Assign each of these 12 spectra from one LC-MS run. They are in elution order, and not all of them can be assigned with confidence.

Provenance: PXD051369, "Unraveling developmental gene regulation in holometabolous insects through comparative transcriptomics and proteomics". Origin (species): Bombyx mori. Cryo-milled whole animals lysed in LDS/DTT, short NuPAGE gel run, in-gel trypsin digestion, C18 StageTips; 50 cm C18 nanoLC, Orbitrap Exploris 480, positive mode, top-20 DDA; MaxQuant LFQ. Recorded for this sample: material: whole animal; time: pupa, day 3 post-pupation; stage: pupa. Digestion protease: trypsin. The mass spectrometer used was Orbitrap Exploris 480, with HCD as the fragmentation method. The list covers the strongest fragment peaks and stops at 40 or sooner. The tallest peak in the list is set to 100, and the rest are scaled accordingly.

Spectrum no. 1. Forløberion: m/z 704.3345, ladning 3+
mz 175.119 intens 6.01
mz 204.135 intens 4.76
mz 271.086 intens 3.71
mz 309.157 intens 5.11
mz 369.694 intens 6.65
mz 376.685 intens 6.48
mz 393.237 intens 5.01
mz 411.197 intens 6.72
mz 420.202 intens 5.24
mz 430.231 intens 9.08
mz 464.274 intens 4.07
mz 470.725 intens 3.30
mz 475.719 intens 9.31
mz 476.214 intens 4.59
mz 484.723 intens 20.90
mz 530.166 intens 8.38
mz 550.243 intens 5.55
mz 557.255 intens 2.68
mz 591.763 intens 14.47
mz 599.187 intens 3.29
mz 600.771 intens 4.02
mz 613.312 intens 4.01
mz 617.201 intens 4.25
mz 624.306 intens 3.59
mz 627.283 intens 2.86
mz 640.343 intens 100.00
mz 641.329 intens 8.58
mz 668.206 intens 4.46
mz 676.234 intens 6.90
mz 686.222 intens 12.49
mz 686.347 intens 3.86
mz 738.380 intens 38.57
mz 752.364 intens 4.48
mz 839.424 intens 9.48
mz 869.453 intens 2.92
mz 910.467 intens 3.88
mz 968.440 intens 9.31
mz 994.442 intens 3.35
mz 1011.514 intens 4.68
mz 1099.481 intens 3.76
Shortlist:
* RVHAC(cam)QSEMTATPPNPEGK at M+1 - 99%
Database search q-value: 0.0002; Order taken from the database: R1-H3, P14-N15, P16-E17, G18-K19
Peak assignments:
m/z 738.38: y7
m/z 484.72: b8^2
m/z 591.76: b10-H2O^2
m/z 839.42: y8
m/z 475.72: b8-H2O^2
m/z 968.44: b8
m/z 430.23: y4
m/z 641.33: y6
m/z 411.20: b7-H2O^2
m/z 369.69: y7^2
m/z 376.69: b6^2
m/z 550.24: b9^2
m/z 420.20: b7^2
m/z 309.16: PPN internal
m/z 393.24: b3
m/z 204.14: y2
m/z 1011.51: y10
m/z 476.21: b8-NH3^2
m/z 752.36: b6
m/z 464.27: b4
m/z 600.77: b10^2
m/z 910.47: y9
m/z 1099.48: b9
m/z 624.31: b5
m/z 627.28: b11-H2O^2

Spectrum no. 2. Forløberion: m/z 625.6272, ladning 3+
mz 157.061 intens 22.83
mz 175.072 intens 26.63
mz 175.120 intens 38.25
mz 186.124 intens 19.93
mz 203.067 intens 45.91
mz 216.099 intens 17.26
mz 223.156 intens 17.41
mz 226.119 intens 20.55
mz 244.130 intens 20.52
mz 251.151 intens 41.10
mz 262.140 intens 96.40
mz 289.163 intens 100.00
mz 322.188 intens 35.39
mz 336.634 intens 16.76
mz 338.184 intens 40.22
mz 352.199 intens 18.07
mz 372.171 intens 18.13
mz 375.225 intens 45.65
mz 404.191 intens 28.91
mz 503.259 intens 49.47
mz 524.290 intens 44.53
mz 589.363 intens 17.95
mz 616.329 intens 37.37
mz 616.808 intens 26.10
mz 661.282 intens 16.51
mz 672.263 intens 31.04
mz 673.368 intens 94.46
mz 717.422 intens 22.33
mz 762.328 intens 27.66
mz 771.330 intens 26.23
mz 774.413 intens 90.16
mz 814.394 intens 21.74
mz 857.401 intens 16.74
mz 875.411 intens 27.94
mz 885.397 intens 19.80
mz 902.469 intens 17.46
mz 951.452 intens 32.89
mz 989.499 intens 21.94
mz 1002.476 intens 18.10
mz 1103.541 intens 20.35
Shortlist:
* IHM(ox)NC(cam)VNSQTGLVDNR at M+1 - 99%
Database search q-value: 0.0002; Source protein: UBC core domain-containing protein (101743376, A0A8R1WNF7); Residues: 87-102; Order taken from the database: I1-H2, M3-C5, G11-L12
Peak assignments:
m/z 289.16: y2
m/z 673.37: y6
m/z 774.41: y7
m/z 503.26: y4
m/z 251.15: b2
m/z 175.12: y1
m/z 672.26: b5
m/z 404.19: y3
m/z 771.33: b6
m/z 989.50: y9
m/z 1103.54: y10
m/z 902.47: y8
m/z 223.16: a2
m/z 216.10: SQ internal
m/z 336.63: b5^2

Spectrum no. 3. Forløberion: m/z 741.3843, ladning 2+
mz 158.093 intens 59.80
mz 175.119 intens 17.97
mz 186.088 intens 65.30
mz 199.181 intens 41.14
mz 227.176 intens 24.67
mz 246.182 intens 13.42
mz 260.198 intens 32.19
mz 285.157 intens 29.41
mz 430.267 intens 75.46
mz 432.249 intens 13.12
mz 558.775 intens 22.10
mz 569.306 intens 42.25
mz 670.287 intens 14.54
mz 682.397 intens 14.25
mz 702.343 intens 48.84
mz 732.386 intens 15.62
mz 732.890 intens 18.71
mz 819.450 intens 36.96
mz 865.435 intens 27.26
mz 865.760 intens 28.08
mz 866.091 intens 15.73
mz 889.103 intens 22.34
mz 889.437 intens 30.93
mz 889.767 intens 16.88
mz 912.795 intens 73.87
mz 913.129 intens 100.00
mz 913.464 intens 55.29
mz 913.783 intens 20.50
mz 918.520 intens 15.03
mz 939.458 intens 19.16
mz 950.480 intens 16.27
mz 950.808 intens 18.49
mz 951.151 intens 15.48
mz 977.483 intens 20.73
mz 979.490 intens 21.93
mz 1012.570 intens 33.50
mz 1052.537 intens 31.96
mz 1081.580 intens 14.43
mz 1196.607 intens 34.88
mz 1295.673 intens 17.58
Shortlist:
* NAVDYVHIHGDLK at M+1 - 99%
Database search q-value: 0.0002; Order taken from the database: N1-A2, G10-D11, L12-K13
Peak assignments:
m/z 186.09: b2
m/z 158.09: a2
m/z 569.31: y5
m/z 819.45: y7
m/z 1196.61: y10
m/z 260.20: y2
m/z 285.16: b3
m/z 1295.67: y11
m/z 918.52: y8
m/z 1081.58: y9
m/z 682.40: y6
m/z 432.25: y4

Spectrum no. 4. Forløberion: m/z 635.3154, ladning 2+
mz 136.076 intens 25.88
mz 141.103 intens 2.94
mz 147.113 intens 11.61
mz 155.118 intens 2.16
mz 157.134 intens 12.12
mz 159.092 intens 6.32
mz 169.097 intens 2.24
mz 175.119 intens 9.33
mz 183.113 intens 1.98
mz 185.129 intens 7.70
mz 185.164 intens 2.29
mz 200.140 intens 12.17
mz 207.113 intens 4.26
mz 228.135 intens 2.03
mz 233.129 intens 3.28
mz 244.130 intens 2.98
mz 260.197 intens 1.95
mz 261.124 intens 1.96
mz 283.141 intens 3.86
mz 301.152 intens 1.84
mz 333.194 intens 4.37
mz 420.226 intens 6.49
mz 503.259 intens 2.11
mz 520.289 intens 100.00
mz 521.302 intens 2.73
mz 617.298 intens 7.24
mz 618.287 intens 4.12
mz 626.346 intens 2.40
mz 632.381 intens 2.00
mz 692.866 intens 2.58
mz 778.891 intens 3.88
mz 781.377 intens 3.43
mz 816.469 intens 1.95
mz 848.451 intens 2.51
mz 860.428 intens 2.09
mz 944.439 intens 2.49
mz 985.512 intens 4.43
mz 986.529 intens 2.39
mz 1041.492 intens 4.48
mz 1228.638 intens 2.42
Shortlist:
* NIPYFEETQK at M+1 - 70%
Peak assignments:
m/z 136.08: Imm-Y
m/z 200.14: a2
m/z 147.11: y1
m/z 1041.49: y8
m/z 781.38: y6
m/z 944.44: y7
m/z 228.14: b2

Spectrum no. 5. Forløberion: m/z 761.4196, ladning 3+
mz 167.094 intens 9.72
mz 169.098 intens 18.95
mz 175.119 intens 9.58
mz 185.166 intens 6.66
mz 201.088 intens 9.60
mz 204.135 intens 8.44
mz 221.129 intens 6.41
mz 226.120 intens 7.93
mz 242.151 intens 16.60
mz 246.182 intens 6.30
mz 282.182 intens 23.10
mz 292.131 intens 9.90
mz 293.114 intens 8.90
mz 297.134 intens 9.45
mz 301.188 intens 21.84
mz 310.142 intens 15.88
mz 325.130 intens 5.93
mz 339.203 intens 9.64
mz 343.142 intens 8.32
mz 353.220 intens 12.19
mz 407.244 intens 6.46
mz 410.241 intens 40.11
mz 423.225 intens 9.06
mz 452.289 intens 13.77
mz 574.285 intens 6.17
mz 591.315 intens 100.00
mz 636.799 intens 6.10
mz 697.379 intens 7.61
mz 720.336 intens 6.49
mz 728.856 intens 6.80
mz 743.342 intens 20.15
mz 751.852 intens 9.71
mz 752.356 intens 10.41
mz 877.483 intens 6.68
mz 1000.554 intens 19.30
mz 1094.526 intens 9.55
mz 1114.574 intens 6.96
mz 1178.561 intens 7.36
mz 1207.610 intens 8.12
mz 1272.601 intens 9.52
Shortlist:
* VLH(cam)AQISAYNKPNEMVALVK - 30%
* (cam)-VLHAQISAYNKPNEMVALVK - 10%
The doubt is over which residue is modified.
Peak assignments, taking the likeliest candidate:
m/z 1000.55: y9
m/z 877.48: b8
m/z 185.17: a2
m/z 407.24: b3
m/z 246.18: y2

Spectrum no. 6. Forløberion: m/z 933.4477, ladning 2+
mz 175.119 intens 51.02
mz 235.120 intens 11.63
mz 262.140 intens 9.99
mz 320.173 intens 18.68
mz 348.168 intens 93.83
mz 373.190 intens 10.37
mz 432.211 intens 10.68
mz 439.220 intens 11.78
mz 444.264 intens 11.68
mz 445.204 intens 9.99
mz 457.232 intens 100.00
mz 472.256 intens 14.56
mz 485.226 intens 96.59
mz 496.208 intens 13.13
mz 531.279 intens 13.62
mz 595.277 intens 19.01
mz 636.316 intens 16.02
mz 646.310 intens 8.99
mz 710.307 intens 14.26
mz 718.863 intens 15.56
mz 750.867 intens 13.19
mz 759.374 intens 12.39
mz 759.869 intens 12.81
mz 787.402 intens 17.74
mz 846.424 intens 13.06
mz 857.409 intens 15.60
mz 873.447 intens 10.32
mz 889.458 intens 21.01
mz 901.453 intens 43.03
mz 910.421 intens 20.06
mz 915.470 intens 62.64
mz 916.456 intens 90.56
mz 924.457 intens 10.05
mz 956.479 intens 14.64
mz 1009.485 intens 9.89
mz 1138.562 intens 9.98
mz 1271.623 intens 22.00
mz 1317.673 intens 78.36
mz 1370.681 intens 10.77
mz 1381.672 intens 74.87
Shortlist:
* LN(-nh3)HHPFQVSIDVM(ox)SDK - 70%
Peak assignments:
m/z 457.23: a4
m/z 485.23: b4
m/z 348.17: b3
m/z 1317.67: y12-CH4SO
m/z 1381.67: y12
m/z 901.45: precursor-CH4SO^2
m/z 1271.62: b11
m/z 910.42: y8
m/z 595.28: y5
m/z 320.17: a3
m/z 636.32: b11^2
m/z 857.41: b7
m/z 956.48: b8
m/z 472.26: PFQV internal
m/z 710.31: y6
m/z 531.28: y5-CH4SO
m/z 750.87: y13-H2O^2
m/z 496.21: y4
m/z 846.42: y8-CH4SO
m/z 759.87: y13^2
m/z 759.37: b13^2
m/z 235.12: HP internal
m/z 1370.68: b12
m/z 432.21: y4-CH4SO
m/z 373.19: PFQ internal
m/z 262.14: y2
m/z 1009.49: y9
m/z 646.31: y6-CH4SO

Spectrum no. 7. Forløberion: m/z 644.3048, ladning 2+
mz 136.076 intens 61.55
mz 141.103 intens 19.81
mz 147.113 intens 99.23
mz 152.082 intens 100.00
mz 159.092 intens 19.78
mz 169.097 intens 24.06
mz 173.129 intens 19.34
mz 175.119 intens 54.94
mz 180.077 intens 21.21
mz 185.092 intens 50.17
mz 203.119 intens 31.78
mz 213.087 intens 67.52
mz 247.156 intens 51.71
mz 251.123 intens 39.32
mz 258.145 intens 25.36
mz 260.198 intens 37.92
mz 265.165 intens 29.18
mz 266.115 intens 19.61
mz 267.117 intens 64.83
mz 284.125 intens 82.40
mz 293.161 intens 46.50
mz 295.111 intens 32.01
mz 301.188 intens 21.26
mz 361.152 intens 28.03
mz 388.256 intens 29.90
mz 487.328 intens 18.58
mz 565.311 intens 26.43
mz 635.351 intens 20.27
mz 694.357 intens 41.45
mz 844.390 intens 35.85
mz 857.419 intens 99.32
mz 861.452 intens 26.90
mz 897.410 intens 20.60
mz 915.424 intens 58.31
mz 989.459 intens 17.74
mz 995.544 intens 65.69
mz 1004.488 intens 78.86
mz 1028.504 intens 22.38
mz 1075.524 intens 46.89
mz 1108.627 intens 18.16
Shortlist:
* DPAFYQ(deam)LYNR - 70%
* DPAFYQLYN(deam)R - 30%
The doubt is over which residue is modified.
Peak assignments, taking the likeliest candidate:
m/z 857.42: y6
m/z 284.13: b3
m/z 1004.49: y7
m/z 213.09: b2
m/z 136.08: Imm-Y
m/z 175.12: y1
m/z 185.09: a2
m/z 1075.52: y8
m/z 694.36: y5
m/z 565.31: y4
m/z 266.12: b3-H2O

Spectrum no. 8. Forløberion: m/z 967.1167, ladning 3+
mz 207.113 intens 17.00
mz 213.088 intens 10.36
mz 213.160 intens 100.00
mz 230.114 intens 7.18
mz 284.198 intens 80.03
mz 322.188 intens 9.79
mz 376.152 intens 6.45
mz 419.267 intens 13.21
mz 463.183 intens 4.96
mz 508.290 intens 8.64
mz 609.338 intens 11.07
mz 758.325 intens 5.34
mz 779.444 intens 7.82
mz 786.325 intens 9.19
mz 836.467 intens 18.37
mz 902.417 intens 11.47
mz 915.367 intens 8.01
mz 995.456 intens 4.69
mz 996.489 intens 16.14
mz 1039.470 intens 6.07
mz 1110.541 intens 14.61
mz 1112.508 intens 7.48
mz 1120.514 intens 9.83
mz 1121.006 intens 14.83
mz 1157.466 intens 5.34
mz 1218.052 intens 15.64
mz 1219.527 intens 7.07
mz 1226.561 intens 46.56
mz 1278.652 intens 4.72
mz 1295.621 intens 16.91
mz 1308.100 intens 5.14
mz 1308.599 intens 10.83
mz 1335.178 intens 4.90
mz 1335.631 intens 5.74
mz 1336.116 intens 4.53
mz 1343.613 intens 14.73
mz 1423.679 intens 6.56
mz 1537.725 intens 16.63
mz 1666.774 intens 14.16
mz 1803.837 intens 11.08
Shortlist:
* IVAYPDYSWHENQGQNC(cam)GGLTSVFR at M+1 - 99%
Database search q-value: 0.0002; Order taken from the database: I1-V2, Y4-D6, Y7-S8, G14-Q15, G19-L20, S22-V23, F24-R25
Peak assignments:
m/z 213.16: b2
m/z 284.20: b3
m/z 836.47: y8
m/z 1295.62: y12
m/z 1537.73: y14
m/z 996.49: y9
m/z 1121.01: y19^2 isotope
m/z 1110.54: y10
m/z 1666.77: y15
m/z 902.42: y16^2
m/z 1803.84: y16
m/z 609.34: y5
m/z 213.09: PD internal
m/z 1120.51: y19^2
m/z 322.19: y2
m/z 786.33: PDYSWH internal
m/z 508.29: y4
m/z 779.44: y7
m/z 1423.68: y13
m/z 376.15: YPD internal
m/z 463.18: PDYS internal
m/z 995.46: y17^2

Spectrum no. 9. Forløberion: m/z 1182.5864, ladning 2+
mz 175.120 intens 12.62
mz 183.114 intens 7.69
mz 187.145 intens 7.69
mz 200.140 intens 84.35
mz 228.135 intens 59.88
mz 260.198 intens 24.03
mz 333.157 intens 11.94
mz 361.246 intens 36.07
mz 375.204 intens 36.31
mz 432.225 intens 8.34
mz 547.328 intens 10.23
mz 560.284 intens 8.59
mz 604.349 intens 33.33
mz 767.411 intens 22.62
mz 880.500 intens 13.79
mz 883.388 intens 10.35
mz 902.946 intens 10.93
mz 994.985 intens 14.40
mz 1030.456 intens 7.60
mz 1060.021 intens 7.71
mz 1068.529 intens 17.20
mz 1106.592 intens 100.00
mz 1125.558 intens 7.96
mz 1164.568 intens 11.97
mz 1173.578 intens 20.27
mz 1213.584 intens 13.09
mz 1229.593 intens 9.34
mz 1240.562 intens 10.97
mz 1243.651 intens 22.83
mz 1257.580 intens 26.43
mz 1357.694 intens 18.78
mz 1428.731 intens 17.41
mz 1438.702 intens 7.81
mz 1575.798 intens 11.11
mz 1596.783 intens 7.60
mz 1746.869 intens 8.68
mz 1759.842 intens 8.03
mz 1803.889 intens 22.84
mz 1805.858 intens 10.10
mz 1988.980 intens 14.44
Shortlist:
* NLFGQGGNFANHPELYGWTIK at M+1 - 99%
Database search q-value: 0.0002; Source protein: Microvitellogenin-like (A0A8R2G8D8); Residues: 273-293; Order taken from the database: N1-L2, G7-N8, P13-E14, I20-K21
Peak assignments:
m/z 1106.59: y9
m/z 200.14: a2
m/z 228.14: b2
m/z 375.20: b3
m/z 361.25: y3
m/z 604.35: y5
m/z 1257.58: b12
m/z 260.20: y2
m/z 1803.89: y16
m/z 1243.65: y10
m/z 767.41: y6
m/z 1173.58: precursor-NH3^2
m/z 1357.69: y11
m/z 1428.73: y12
m/z 1068.53: y19^2
m/z 1988.98: y18
m/z 994.99: y18^2
m/z 880.50: y7
m/z 333.16: FGQ internal
m/z 1575.80: y13
m/z 1240.56: b12-NH3
m/z 547.33: y4
m/z 1229.59: a12
m/z 1746.87: y15
m/z 560.28: b5
m/z 432.23: b4

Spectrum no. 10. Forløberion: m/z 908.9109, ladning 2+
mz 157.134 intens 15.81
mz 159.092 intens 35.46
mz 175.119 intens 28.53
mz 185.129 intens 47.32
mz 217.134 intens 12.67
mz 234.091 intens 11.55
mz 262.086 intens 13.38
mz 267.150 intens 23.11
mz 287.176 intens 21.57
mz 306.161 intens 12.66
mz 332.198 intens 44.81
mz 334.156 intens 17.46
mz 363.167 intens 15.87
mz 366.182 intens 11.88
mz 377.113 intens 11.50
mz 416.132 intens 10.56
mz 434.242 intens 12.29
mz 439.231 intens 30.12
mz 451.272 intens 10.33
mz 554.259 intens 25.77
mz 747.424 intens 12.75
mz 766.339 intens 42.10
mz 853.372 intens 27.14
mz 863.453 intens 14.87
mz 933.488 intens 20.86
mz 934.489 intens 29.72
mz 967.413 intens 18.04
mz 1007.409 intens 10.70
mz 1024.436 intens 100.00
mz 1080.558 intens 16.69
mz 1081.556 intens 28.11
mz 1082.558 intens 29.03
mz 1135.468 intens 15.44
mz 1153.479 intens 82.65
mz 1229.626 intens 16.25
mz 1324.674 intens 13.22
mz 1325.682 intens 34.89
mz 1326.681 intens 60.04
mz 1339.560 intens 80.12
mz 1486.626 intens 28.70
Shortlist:
* C(cam)TDN(deam)PFFADC(cam)SLIVR at M+1 - 80%
* C(cam)TDNPFFADC(cam)SLIVR at M+2 - 5%
A deamidated peptide is hard to tell from a heavier isotope of the unmodified one.
Peak assignments, taking the likeliest candidate:
m/z 1325.68: y11 isotope
m/z 934.49: y8 isotope
m/z 1082.56: y9 2nd isotope
m/z 175.12: y1
m/z 1081.56: y9 isotope
m/z 933.49: y8
m/z 1080.56: y9
m/z 262.09: b2
m/z 1324.67: y11
m/z 747.42: y6
m/z 234.09: a2
m/z 377.11: b3

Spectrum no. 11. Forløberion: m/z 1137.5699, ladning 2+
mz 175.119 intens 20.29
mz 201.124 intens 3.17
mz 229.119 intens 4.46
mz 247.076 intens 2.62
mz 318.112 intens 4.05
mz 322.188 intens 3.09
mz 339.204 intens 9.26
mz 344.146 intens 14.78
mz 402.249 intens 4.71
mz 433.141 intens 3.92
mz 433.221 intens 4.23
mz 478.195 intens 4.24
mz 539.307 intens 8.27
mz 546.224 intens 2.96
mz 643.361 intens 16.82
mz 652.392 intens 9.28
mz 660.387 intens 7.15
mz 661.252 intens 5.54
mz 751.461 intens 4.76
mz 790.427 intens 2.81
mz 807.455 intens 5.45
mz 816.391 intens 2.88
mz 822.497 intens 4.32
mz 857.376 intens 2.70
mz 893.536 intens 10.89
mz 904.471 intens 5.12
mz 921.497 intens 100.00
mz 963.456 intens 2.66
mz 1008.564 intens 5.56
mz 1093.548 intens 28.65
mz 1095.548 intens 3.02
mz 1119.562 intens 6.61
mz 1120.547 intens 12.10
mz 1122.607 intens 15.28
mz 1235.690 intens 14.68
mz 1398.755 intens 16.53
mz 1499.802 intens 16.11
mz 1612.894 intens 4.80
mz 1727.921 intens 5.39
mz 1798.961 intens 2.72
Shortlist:
* VEDMADLTYLNDAAVLHNLR at M+1 - 99%
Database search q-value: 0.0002; Order taken from the database: V1-E2, N18-L19
Peak assignments:
m/z 175.12: y1
m/z 1398.76: y12
m/z 1499.80: y13
m/z 1122.61: y10
m/z 344.15: b3
m/z 1235.69: y11
m/z 893.54: y8
m/z 652.39: y5
m/z 539.31: y4
m/z 1008.56: y9
m/z 661.25: b6
m/z 1727.92: y15
m/z 1612.89: y14
m/z 751.46: y6
m/z 402.25: y3
m/z 229.12: b2
m/z 822.50: y7
m/z 318.11: DMA internal
m/z 433.14: DMAD internal
m/z 201.12: a2
m/z 546.22: b5
m/z 1798.96: y16
m/z 857.38: b8-H2O
m/z 247.08: DM internal

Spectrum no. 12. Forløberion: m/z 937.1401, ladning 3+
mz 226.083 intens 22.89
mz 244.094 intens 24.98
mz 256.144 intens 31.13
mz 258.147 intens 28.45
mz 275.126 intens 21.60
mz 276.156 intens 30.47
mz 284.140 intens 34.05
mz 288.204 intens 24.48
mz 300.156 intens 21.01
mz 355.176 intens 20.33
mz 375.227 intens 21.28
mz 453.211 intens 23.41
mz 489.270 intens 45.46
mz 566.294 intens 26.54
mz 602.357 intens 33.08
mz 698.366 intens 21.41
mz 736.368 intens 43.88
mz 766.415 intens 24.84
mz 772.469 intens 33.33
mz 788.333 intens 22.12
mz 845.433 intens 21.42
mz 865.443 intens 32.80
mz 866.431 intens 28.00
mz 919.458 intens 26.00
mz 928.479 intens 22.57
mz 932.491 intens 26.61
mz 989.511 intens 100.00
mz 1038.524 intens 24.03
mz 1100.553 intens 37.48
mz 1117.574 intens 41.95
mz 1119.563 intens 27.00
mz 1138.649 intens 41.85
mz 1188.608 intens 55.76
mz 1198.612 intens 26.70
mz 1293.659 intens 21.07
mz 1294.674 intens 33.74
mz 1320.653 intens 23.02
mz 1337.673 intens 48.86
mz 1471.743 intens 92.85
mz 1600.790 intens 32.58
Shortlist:
* GLENSATVLSHVEPWAQGC(cam)GLLNVEK at M+1 - 90%
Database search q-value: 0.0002; Order taken from the database: G1-E3, N4-V12, P14-W15, G20-L21, E25-K26
Peak assignments:
m/z 989.51: y9
m/z 1471.74: y13
m/z 1188.61: y11
m/z 1337.67: b13
m/z 489.27: y4
m/z 736.37: y13^2
m/z 1117.57: y10
m/z 1100.55: y10-NH3
m/z 284.14: PW internal
m/z 772.47: y7
m/z 602.36: y5
m/z 1600.79: y14
m/z 256.14: PW-CO internal
m/z 276.16: y2
m/z 258.15: y2-H2O
m/z 932.49: y8
m/z 244.09: EN internal
m/z 453.21: SHVE internal
m/z 1320.65: b13-NH3
m/z 226.08: EN-H2O internal
m/z 375.23: y3
m/z 300.16: b3
m/z 355.18: PWA internal